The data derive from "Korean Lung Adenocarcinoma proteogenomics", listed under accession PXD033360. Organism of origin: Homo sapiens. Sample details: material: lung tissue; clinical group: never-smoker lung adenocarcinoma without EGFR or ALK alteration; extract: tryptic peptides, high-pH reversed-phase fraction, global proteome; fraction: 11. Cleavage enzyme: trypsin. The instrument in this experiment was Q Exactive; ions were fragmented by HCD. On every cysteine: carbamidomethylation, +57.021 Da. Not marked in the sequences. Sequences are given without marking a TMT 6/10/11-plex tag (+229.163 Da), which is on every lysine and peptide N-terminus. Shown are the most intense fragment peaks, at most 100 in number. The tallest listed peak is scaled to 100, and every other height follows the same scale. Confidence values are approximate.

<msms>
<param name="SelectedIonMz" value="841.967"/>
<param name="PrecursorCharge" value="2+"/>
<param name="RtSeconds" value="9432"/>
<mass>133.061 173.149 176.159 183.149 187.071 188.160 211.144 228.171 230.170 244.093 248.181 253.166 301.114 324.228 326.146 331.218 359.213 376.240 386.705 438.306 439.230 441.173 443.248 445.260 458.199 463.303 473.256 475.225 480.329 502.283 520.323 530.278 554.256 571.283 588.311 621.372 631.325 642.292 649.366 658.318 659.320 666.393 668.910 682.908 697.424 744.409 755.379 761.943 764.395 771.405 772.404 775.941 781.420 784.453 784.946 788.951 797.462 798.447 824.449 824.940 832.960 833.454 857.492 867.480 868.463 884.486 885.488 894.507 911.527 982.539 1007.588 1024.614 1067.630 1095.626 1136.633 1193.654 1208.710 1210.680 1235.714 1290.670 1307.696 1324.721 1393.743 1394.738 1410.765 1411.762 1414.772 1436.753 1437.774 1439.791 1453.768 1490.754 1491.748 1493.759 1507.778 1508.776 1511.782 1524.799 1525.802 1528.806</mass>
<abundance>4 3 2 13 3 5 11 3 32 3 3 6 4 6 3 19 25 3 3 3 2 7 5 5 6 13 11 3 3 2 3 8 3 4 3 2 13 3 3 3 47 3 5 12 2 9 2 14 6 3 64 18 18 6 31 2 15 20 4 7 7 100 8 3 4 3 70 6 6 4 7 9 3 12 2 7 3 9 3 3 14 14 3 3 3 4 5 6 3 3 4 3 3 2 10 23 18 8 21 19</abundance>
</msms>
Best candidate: ENGELLPILRGEN (very high)
Modifications: only the fixed ones
Formula: C70[13C]4H124N19[15N]O24
Calculated monoisotopic mass: 1681.9202 Da
Source protein: Glutaredoxin-3 (GLRX3, O76003)
Species: Homo sapiens
Precursor neutral mass: 1681.919 Da
Order not shown by the fragments: G11-E12
Peak annotations: y1 at 133.061; y4 at 475.225; y5 at 588.311; y7 at 798.447; y8 at 911.527; y9 at 1024.614; y11 at 1210.680; y12 at 1324.721; b1 at 359.213; b2 at 473.256; b3 at 530.278; b4 at 659.320; b5 at 772.404; b6 at 885.488; b7 at 982.539; b8 at 1095.626; b9 at 1208.710; b10²⁺ at 682.908; b12²⁺ at 775.941; y2-H2O at 244.093; y3-H2O at 301.114; y4-NH3 at 458.199; y5-NH3 at 571.283; y7-NH3 at 781.420; y8-NH3 at 894.507; y9-NH3 at 1007.588; y10-NH3 at 1136.633; y11-NH3 at 1193.654; y12-NH3 at 1307.696; b4-NH3 at 642.292; b5-NH3 at 755.379; b6-H2O at 867.480; b6-NH3 at 868.463; a1 at 331.218; a2 at 445.260; a3 at 502.283; a4 at 631.325; a5 at 744.409; a6 at 857.492; a8 at 1067.630; p-H2O²⁺ at 832.960; p-NH3²⁺ at 833.454; LP-CO internal at 183.149; GE internal at 187.071; LP internal at 211.144; LLP internal at 324.228; PILR internal at 480.329; PILRGE internal at 666.393; whole tag at 230.170